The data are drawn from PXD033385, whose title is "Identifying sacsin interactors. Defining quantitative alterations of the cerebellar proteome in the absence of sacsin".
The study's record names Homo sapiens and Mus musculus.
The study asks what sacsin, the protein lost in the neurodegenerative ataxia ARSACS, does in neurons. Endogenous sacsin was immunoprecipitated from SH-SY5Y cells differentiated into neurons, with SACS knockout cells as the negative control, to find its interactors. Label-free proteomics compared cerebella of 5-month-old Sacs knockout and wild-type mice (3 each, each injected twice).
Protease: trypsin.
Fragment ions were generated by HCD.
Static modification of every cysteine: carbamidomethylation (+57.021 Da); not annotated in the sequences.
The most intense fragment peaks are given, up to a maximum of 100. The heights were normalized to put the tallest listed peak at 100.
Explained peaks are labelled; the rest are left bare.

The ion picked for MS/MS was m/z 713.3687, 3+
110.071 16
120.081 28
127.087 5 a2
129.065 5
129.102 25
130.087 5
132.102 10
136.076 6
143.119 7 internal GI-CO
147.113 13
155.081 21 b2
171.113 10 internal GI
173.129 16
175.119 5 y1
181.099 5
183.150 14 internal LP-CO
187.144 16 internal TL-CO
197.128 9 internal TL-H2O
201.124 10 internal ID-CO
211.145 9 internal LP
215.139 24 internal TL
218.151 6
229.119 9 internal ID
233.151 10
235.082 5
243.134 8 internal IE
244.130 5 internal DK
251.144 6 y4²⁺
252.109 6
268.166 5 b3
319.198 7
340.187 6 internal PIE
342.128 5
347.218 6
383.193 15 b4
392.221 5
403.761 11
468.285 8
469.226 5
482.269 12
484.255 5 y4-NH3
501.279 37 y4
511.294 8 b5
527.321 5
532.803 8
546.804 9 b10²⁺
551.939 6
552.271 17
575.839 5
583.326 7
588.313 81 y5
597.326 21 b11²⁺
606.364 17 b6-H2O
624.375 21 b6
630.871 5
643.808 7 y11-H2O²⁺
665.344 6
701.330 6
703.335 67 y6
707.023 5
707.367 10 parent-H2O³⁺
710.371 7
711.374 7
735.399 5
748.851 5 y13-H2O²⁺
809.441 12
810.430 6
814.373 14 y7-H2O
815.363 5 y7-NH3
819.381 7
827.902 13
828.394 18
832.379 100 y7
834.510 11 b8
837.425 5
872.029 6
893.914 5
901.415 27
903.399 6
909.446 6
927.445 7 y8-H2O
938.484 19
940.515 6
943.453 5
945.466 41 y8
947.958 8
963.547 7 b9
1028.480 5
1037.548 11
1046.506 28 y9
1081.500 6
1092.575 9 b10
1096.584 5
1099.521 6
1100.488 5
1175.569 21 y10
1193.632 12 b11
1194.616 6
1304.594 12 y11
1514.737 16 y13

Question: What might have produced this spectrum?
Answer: PGIDKLPIEETLEDSPQTR
Reliability: very strong
Close rivals: none found

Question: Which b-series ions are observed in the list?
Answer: b2, b3, b4, b5, b6, b8, b9, b10 and b11.

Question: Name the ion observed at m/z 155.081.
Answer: m/z 155.081 is b2: the first 2 residues (PG), charge 1+.

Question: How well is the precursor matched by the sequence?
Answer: The mass error is -2.8 ppm, as the calculated m/z is 713.3707.